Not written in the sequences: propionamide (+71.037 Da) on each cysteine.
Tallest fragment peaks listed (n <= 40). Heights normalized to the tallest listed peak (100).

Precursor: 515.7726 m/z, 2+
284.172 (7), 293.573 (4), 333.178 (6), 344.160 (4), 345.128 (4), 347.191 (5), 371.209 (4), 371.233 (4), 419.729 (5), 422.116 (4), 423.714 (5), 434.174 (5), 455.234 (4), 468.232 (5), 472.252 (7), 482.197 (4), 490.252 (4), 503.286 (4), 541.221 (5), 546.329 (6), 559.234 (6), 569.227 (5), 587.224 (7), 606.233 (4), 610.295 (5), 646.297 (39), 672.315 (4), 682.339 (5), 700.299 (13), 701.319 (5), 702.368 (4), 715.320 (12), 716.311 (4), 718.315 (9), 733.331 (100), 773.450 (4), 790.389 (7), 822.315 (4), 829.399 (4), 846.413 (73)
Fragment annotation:
m/z 733.331: y6
m/z 846.413: y7
m/z 646.297: y5
m/z 715.320: y6-H2O
m/z 472.252: y4
m/z 284.172: y2
m/z 423.714: y7++
m/z 829.399: y7-NH3
m/z 371.209: y3
m/z 716.311: y6-NH3
Match: ALLSCTSHK
How sure: 99%
Modifications: only the fixed ones
Elemental formula: C43H75N13O14S
Calculated monoisotopic mass: 1029.5277 Da
Precursor mass error: +2.8 ppm
Matched intensity: 62%
Cleavages seen: 6 of 8
Measured neutral mass: 1029.531 Da
Order taken from the database: A1-L2, H8-K9

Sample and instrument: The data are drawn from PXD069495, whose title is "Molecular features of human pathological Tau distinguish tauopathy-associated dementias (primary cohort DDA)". The sample was prepared from Homo sapiens. The sample: material: cerebral cortex; clinical group: Alzheimer disease; extract: sarkosyl-insoluble fraction. Cleavage enzyme: trypsin. Measurements were performed with timsTOF Pro as the instrument.